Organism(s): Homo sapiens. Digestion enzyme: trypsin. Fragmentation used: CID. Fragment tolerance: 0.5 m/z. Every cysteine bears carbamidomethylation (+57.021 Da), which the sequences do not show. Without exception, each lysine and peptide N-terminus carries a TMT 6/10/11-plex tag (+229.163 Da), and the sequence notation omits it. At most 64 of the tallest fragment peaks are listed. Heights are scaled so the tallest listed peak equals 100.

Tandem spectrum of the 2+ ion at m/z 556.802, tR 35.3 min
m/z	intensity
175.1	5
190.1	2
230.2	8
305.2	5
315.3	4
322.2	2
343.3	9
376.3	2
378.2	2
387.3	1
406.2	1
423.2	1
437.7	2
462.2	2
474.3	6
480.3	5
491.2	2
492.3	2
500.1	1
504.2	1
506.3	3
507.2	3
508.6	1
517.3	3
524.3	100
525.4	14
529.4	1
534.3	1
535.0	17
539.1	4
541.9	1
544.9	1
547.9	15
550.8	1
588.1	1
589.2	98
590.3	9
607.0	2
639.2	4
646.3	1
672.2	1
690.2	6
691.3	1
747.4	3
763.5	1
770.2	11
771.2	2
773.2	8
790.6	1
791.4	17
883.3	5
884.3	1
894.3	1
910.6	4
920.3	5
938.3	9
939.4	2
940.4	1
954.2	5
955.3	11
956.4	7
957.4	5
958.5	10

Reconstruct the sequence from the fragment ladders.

Precursor record: m/z 556.802 | charge 2+ | neutral mass 1111.589 Da.

y series, C-terminal end first, starting from the mass of water plus a proton (19.018):
y1 175.1: +156.1 = R
y2 322.2: +147.1 = F
y4 524.3: +202.1 = a gap that could be A + M, or D + S, or T + T
y5 639.2: +114.9 = D
y6 770.2: +131.0 = M
Last y ion to whole peptide (MH+): 342.4 = L/I with the terminal +229.16

b series, read from the N-terminus, beginning at a proton (1.007):
b1 343.3: +342.3 = L/I with the terminal +229.16
b2 474.3: +131.0 = M
b3 589.2: +114.9 = D
b4 690.2: +101.0 = T
b5 791.4: +101.2 = T
b6 938.3: +146.9 = F
(MH+ - H2O) less the final b ion: 156.3 = R

Matched to LMDTTFR, 1111.590 Da calc. These steps cannot tell L from I.

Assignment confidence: 99%
Ions assigned: 175.1 -> y1, 305.2 -> y2-NH3, 315.3 -> a1, 322.2 -> y2, 343.3 -> b1, 474.3 -> b2, 506.3 -> y4-H2O, 507.2 -> y4-NH3, 524.3 -> y4, 525.4 -> y4 M+1, 547.9 -> precursor-H2O²⁺, 589.2 -> b3, 590.3 -> b3 M+1, 639.2 -> y5, 690.2 -> b4, 691.3 -> b4 M+1, 770.2 -> y6, 771.2 -> y6 M+1, 773.2 -> b5-H2O, 791.4 -> b5, 920.3 -> b6-H2O, 938.3 -> b6, 939.4 -> b6 M+1